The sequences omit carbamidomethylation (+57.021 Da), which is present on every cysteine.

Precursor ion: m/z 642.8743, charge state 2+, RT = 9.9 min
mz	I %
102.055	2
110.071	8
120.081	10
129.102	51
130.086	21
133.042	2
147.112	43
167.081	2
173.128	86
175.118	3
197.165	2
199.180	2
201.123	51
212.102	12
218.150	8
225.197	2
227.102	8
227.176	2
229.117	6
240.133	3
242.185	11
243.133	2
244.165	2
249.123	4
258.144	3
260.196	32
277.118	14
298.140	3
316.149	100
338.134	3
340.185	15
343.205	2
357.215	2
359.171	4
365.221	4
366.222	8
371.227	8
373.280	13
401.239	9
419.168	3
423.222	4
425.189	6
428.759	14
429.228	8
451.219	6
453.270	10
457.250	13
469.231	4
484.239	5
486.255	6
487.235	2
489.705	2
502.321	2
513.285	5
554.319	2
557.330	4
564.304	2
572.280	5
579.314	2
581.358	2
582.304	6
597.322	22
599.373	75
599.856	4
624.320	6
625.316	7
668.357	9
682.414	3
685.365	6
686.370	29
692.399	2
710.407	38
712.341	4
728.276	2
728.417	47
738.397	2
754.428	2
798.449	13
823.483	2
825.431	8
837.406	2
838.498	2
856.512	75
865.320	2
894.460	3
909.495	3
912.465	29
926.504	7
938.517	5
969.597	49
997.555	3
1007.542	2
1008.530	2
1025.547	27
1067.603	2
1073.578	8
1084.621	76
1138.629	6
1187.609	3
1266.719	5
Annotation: 102.055: immonium E; 129.102: y1-H2O; 130.086: y1-NH3; 147.112: y1; 173.128: a2; 199.180: int(IL-CO); 201.123: b2; 227.102: int(EP); 227.176: int(IL); 229.117: int(LD); 240.133: int(KE-H2O); 242.185: y2-H2O; 243.133: int(EI); 258.144: int(KE); 260.196: y2; 298.140: b3-H2O; 316.149: b3; 340.185: int(PEI); 357.215: int(DIK); 371.227: int(IKE); 373.280: y3; 428.759: y7^2; 453.270: int(PEIL); 469.231: int(EPEI); 484.239: int(KEPE); 486.255: int(DIKE); 502.321: y4; 557.330: b5; 599.373: y5; 668.357: b6-H2O; 686.370: b6; 710.407: y6-H2O; 728.417: y6; 838.498: y7-H2O; 856.512: y7; 894.460: b8-H2O; 912.465: b8; 969.597: y8; 997.555: a9; 1007.542: b9-H2O; 1008.530: b9-NH3; 1025.547: b9; 1067.603: y9-NH3; 1084.621: y9; 1138.629: b10
Suggested sequence: SLDIKEPEILK
Assignment confidence: confident, 99%
PTMs: none | Calculated mass: 1283.7337 Da | Precursor error: +0.3 ppm | Share of listed intensity explained: 78% | Cleavages seen: 9 of 10 | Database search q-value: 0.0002 | Neutral mass: 1283.734 Da | Residues whose order the peaks leave open: S1-L2

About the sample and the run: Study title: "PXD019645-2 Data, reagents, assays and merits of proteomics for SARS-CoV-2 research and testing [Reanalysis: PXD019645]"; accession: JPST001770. The peptides come from proteins digested with trypsin. Spectra were acquired on Orbitrap Fusion Lumos.